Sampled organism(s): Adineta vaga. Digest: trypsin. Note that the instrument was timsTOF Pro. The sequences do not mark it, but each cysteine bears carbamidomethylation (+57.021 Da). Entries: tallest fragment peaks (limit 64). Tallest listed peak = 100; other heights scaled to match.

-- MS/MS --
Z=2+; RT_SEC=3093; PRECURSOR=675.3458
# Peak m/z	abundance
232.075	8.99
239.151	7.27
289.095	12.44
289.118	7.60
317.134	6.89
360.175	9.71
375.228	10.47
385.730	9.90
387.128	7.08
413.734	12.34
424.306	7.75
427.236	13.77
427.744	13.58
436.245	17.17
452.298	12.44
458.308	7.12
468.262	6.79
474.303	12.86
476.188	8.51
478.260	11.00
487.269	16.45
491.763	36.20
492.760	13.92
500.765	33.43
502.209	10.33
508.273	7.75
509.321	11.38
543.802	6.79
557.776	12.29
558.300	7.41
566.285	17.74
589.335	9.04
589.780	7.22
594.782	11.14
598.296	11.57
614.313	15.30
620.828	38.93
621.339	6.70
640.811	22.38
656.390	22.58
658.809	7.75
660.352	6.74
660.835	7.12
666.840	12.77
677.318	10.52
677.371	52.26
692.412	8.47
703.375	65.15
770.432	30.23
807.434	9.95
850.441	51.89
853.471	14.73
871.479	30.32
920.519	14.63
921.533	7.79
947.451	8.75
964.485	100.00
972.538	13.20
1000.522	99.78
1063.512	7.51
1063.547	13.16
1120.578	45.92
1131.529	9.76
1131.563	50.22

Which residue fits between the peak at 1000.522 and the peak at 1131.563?
The match is methionine (M): gap 131.041, residue mass 131.040.

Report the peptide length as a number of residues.
Length: 12 residues.

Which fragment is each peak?
| m/z | ion |
|---|---|
| 1000.522 | b9 |
| 1131.563 | b10 |
| 491.763 | b9-18^2 |
| 500.765 | b9^2 |
| 871.479 | b8 |
| 770.432 | b7 |
| 656.390 | b6 |
| 566.285 | b10^2 |
| 436.245 | b8^2 |
| 614.313 | b11-17^2 |
| 853.471 | b8-18 |
| 427.236 | b8-18^2 |
| 666.840 | p-17^2 |
| 452.298 | b4 |
| 557.776 | b10-17^2 |
| 509.321 | b5 |
| 424.306 | a4 |
| 239.151 | b2-17 |

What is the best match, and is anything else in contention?
VRPVGFNTEMLS
Probability: 0.99